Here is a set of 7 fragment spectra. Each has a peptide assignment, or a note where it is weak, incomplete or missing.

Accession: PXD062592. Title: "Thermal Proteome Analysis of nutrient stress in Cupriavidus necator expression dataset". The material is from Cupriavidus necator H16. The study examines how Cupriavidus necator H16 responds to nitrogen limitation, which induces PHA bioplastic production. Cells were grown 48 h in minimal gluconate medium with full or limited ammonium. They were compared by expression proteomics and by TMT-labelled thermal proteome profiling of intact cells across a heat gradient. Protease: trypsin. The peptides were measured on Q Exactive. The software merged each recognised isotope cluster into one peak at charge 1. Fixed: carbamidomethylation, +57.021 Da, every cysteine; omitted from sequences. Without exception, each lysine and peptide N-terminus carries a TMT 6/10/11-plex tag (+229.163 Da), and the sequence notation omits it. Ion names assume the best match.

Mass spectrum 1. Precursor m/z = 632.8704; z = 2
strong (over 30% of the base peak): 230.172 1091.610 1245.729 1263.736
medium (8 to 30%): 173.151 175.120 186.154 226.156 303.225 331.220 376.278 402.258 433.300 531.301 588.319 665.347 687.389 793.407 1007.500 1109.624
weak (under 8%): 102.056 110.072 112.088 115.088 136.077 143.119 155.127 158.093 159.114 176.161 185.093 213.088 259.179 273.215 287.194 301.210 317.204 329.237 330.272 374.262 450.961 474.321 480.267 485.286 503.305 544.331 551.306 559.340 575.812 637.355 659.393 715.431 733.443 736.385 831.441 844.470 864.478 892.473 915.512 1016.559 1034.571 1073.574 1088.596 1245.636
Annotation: no ion series assigned
Peptide call: none found

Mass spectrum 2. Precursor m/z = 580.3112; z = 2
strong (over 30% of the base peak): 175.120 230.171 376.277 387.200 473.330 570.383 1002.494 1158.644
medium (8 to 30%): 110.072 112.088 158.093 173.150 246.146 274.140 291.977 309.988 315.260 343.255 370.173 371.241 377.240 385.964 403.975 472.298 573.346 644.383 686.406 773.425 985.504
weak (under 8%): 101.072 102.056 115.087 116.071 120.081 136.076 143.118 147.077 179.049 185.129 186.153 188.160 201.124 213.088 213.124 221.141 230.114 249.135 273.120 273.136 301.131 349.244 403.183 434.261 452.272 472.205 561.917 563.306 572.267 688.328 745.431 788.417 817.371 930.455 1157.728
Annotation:
ion	m/z
y1	175.120
y3	387.200
y6	688.328
y7	817.371
b1	343.255
b2	472.298
b3	573.346
b4	644.383
b5	773.425
b7	985.504
y1-NH3	158.093
y2-NH3	273.120
y3-NH3	370.173
a1	315.260
a5	745.431
imm E	102.056
imm R-NH3	112.088
tag ion	230.171
Peptide call: IETAEPDR - favoured, 80%; alternatively anything else - outside chance, 20%

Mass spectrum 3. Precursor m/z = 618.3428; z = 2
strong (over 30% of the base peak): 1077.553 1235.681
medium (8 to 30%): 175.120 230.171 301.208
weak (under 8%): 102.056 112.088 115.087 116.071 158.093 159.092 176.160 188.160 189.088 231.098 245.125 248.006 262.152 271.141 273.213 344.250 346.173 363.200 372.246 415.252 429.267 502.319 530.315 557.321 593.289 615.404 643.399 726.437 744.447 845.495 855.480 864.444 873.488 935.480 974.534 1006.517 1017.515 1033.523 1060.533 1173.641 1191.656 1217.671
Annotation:
ion	m/z
y1	175.120
y2	262.152
y3	363.200
y5	593.289
y8	864.444
y9	935.480
b1	301.208
b2	372.246
b3	429.267
b4	530.315
b5	643.399
b6	744.447
b7	873.488
b8	974.534
y1-NH3	158.093
y2-NH3	245.125
y3-NH3	346.173
b6-H2O	726.437
b7-H2O	855.480
a1	273.213
a2	344.250
a4	502.319
a5	615.404
a7	845.495
precursor	1235.681
imm E	102.056
imm R-NH3	112.088
tag ion	230.171
Peptide call: AAGTLTETSR - secure, 99%
Formula: C48[13C]4H91N14[15N]O19 | Monoisotopic mass: 1234.6720 Da | Precursor mass error: -0.8 ppm | Cleavages seen: 9 of 9

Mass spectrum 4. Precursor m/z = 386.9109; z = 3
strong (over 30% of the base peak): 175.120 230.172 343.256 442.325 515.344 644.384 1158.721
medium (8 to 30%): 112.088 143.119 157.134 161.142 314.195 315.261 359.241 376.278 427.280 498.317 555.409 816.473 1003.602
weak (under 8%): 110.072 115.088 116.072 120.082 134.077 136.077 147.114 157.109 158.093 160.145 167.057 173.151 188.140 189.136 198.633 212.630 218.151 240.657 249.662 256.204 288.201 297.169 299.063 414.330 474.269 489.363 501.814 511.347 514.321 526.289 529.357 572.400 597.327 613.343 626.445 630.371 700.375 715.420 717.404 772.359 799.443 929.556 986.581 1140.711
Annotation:
ion	m/z
y1	175.120
y4	515.344
y5	630.371
y6	717.404
y7	816.473
b1	343.256
b2	442.325
b3	529.357
b4	644.384
b5	715.420
y1-H2O	157.109
y1-NH3	158.093
y2-NH3	314.195
y3-NH3	427.280
y4-NH3	498.317
y4-NH3²⁺	249.662
y5-NH3	613.343
y6-NH3	700.375
y7-NH3	799.443
b3-H2O	511.347
a1	315.261
a2	414.330
precursor	1158.721
imm R-NH3	112.088
tag ion	230.172
Peptide call: LVSDAIRR - probable, 95%
Formula: C47[13C]4H92N15[15N]O14 | Monoisotopic mass: 1157.7083 Da | Precursor mass error: +2.2 ppm | Cleavages seen: 6 of 7

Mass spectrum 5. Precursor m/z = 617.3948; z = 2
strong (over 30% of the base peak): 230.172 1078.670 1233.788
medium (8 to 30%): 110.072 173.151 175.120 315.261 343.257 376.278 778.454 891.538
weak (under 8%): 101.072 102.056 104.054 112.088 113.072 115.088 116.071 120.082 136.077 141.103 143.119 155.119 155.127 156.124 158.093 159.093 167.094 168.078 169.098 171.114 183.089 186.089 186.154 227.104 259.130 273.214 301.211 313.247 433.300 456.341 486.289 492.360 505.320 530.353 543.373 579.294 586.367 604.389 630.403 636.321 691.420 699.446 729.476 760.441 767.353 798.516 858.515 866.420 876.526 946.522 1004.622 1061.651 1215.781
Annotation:
ion	m/z
y1	376.278
y2	505.320
y3	604.389
y4	691.420
y5	778.454
y6	891.538
b1	343.257
b2	456.341
b3	543.373
b4	630.403
b5	729.476
b6	858.515
y5-H2O	760.441
a1	315.261
precursor	1233.788
imm E	102.056
tag ion	230.172
Peptide call: ILSSVEK - probable, 90%
Formula: C50[13C]8H102N10[15N]2O16 | Monoisotopic mass: 1232.7746 Da | Precursor mass error: +0.4 ppm | Cleavages seen: 6 of 6

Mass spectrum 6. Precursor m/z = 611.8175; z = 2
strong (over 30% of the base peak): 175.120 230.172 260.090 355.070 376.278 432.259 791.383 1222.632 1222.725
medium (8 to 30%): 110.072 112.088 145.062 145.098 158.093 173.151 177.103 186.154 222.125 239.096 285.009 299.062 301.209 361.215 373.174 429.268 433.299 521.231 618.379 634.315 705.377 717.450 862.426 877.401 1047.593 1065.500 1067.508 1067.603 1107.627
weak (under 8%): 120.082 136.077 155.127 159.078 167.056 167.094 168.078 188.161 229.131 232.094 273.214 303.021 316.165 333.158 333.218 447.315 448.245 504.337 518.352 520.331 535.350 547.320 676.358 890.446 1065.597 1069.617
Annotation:
ion	m/z
y1	175.120
y4	432.259
y8	862.426
b1	361.215
b2	448.245
b3	547.320
b4	676.358
b5	791.383
b6	890.446
y1-NH3	158.093
y2-NH3	229.131
y3-NH3	316.165
a1	333.218
precursor	1222.632
imm R-NH3	112.088
tag ion	230.172
Peptide call: MSVEDVSAR - probable, 90%
Formula: C47[13C]4H88N13[15N]O18S | Monoisotopic mass: 1221.6226 Da | Precursor mass error: -1.8 ppm | Cleavages seen: 7 of 8

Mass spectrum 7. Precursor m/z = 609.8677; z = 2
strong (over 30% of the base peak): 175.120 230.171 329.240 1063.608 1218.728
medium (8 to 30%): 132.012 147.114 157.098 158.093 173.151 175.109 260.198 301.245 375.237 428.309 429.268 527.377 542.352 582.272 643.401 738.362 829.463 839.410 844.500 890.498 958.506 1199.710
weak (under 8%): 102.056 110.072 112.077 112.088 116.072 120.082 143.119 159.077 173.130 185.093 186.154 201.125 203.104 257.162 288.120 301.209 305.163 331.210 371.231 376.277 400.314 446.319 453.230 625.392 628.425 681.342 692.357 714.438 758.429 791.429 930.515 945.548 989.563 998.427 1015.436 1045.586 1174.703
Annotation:
ion	m/z
y1	175.120
y3	375.237
y6	692.357
y7	791.429
y8	890.498
b1	329.240
b2	428.309
b3	527.377
b4	628.425
b6	844.500
b7	945.548
y1-NH3	158.093
y2-NH3	257.162
a1	301.245
a2	400.314
precursor	1218.728
imm R-NH3	112.088
tag ion	230.171
Peptide call: VVVTTDTVR - probable, 95%
Formula: C50[13C]4H96N13[15N]O17 | Monoisotopic mass: 1217.7182 Da | Precursor mass error: +2.1 ppm | Cleavages seen: 7 of 8